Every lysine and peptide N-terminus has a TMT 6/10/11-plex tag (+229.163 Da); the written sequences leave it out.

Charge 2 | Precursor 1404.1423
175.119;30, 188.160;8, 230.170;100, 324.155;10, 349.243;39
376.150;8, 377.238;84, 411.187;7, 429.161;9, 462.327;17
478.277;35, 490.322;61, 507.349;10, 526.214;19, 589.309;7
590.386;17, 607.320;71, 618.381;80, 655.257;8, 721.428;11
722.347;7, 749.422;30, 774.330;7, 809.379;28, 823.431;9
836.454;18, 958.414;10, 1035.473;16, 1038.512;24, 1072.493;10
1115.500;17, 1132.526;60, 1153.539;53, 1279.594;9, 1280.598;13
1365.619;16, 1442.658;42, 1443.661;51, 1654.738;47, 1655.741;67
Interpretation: FLQMSSDDPDYFPPESDEFGVR, 0.99
Mods: only the fixed ones
Calculated mass: 2806.2635 Da
Precursor error: +2.3 ppm
Intensity explained: 95%
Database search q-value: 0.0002
Source protein: 2-oxoglutarate dehydrogenase, mitochondrial (Ogdh1, A8JNU6)
Residues: 791-812
Taxon: Drosophila melanogaster
Observed mass: 2806.270 Da
Peak labels: 175.119 [y1] | 230.170 [cleaved tag] | 324.155 [int PPE] | 349.243 [a1] | 376.150 [int PDY] | 377.238 [b1] | 411.187 [int PPES] | 429.161 [int PESD] | 462.327 [a2] | 478.277 [y4] | 490.322 [b2] | 526.214 [int PPESD] | 589.309 [y5-H2O] | 590.386 [a3] | 607.320 [y5] | 618.381 [b3] | 655.257 [int PPESDE] | 721.428 [a4] | 722.347 [y6] | 749.422 [b4] | 809.379 [y7] | 836.454 [b5] | 1035.473 [y9] | 1038.512 [b7] | 1115.500 [y10-NH3] | 1132.526 [y10] | 1153.539 [b8] | 1279.594 [y11] | 1280.598 [y11 13C] | 1365.619 [b10] | 1442.658 [y12] | 1443.661 [y12 13C] | 1654.738 [y14] | 1655.741 [y14 13C]

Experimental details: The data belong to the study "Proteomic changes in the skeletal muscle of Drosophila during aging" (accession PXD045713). This one is from Drosophila melanogaster. The study asks how the skeletal muscle proteome of Drosophila changes with age, as part of work on the ubiquitin-conjugating enzyme UBE2D/eff in proteostasis. Thoraces from young (1-week) and old (8-week) male w1118 flies (5 biological replicates each) were TMT-labelled, pooled and fractionated, so every run holds all samples. Sample details: run type: fraction series; strain: w1118; material: thorax (skeletal muscle), male; mixed conditions: age 1 week and 8 weeks; fraction: 15. Digestion of the proteins employed trypsin. Setup: Orbitrap Fusion, HCD.